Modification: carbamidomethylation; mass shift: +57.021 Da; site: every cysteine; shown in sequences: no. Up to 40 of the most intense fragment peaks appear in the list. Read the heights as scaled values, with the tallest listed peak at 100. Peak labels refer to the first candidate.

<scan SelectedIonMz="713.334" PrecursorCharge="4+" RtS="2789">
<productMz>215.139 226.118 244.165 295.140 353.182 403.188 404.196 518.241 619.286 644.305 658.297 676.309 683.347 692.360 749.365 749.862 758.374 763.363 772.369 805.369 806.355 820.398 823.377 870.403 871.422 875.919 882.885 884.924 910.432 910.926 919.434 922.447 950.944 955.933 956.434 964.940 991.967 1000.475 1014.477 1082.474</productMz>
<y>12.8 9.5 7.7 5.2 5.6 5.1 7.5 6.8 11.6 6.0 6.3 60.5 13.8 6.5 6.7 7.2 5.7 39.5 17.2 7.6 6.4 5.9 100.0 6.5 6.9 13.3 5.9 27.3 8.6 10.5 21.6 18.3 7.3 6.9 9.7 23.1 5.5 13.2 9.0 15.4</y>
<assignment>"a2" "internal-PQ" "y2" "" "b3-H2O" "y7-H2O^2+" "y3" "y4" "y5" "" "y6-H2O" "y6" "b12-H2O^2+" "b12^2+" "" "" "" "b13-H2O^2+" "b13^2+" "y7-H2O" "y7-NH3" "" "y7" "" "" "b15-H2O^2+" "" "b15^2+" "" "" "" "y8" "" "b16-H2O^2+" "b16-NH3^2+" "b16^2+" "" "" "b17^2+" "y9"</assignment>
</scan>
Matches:
1. ELQDEGRSARLQCPQCVFGTNCPK (confidence 0.90)
Molecular formula: C116H188N38O40S3
Theoretical neutral mass: 2849.3007 Da
Protein: Zinc finger protein 644 (ZNF644, Q9H582)
Protein positions: 486-509
Organism: Homo sapiens
Precursor neutral mass: 2849.307 Da
Residues the ladder does not order: E1-Q12, P14-Q15, P23-K24

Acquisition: The specimen is from Homo sapiens. Conditions of this sample: strain: U2OS; treatment: untreated; time: 0 h; extract: His10-SUMO-2 conjugate purification (denaturing). Cleavage enzyme: trypsin. Precursor fragmentation: HCD.